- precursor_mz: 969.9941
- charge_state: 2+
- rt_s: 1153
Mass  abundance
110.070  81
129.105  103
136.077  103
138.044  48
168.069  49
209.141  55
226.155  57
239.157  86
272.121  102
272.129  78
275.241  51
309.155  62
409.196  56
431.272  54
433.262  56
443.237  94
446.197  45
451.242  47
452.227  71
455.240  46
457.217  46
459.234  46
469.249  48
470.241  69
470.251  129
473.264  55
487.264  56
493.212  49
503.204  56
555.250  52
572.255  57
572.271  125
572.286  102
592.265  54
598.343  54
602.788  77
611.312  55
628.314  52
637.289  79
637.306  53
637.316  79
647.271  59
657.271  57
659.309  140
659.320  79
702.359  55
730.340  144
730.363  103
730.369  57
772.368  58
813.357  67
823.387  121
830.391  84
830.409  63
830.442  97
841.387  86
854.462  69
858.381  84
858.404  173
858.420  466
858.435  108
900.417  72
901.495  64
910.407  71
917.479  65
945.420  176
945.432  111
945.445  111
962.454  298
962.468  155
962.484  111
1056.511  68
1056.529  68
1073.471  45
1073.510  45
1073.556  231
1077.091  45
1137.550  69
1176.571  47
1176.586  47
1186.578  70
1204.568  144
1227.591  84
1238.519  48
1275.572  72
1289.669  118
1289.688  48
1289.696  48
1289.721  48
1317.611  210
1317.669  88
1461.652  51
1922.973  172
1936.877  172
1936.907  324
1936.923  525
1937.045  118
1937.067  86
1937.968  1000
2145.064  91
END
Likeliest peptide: RAQSESAQSKMLSGVGGFV [high]
Monoisotopic mass: 1937.9629 Da
Cleavages seen: 9 of 18
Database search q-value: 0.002
From protein: HLA class II histocompatibility antigen, DR beta 5 chain (HLA-DRB5, Q30154)
Organism: Homo sapiens
Precursor neutral mass: 1937.974 Da
Matched peaks:
443.237 b(4)
572.286 b(5)
659.309 b(6)
730.340 b(7)
858.404 b(8)
945.432 b(9)
1073.556 b(10)
1204.568 b(11)
602.788 b(11)++
1317.669 b(12)
659.320 b(12)++
555.250 b(5)-NH3
841.387 b(8)-NH3
1056.511 b(10)-NH3
1186.578 b(11)-H2O
772.368 b(15)-NH3++
702.359 a(7)
830.409 a(8)
1176.571 a(11)
1289.669 a(12)

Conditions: The sample is from Homo sapiens. Sample conditions: run type: fraction series; strain: IHW09013; material: HLA-homozygous B lymphoblastoid cells; medium: RPMI with 15% fetal bovine serum and sodium pyruvate; extract: HLA-DQ-bound peptides (SPVL3 antibody affinity eluate); fraction: RP-HPLC fraction 22. There was no protease digestion in this experiment. Data acquired on TripleTOF 5600.